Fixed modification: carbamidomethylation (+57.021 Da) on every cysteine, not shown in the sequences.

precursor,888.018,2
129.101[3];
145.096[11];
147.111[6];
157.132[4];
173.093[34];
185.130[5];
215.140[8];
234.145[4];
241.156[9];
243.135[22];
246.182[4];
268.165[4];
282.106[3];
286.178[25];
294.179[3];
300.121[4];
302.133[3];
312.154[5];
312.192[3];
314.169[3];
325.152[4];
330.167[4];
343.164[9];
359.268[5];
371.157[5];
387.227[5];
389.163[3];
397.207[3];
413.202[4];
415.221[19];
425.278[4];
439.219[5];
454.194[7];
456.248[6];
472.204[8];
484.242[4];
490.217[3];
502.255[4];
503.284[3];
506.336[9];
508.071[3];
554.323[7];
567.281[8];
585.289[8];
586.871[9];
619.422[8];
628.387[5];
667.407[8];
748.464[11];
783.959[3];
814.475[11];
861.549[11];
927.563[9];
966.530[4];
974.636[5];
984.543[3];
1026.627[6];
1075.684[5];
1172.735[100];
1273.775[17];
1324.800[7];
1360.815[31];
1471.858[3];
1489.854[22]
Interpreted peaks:
147.11 → y1
246.18 → y2
359.27 → y3
506.34 → y4
619.42 → y5
748.46 → y6
861.55 → y7
974.64 → y8
1075.68 → y9
1172.74 → y10
586.87 → y10 2+
1273.78 → y11
1360.82 → y12
1489.85 → y13
173.09 → b2
286.18 → b3
415.22 → b4
502.26 → b5
628.39 → y11-H2O 2+
1471.86 → y13-H2O
268.17 → b3-H2O
397.21 → b4-H2O
484.24 → b5-H2O
585.29 → b6-H2O
145.10 → a2
387.23 → a4
185.13 → internal AI
215.14 → internal TL
243.14 → internal IE
312.15 → internal IES-H2O
312.19 → internal PTL
330.17 → internal IES
425.28 → internal PTLI
554.32 → internal PTLIE
667.41 → internal PTLIEL
Best hit: TAIESTPTLIELFLVK
Certainty: 99%
Calculated monoisotopic mass: 1774.0128 Da
Matched intensity: 75%
Backbone bonds with an ion: 14 of 15
Protein: N-alpha-acetyltransferase 15, NatA auxiliary subunit (NAA15, Q9BXJ9)
Residues: 399-414
Organism: Homo sapiens
Residues the ladder does not order: T1-A2

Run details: Material from Homo sapiens was analysed. Fragmentation mode: HCD.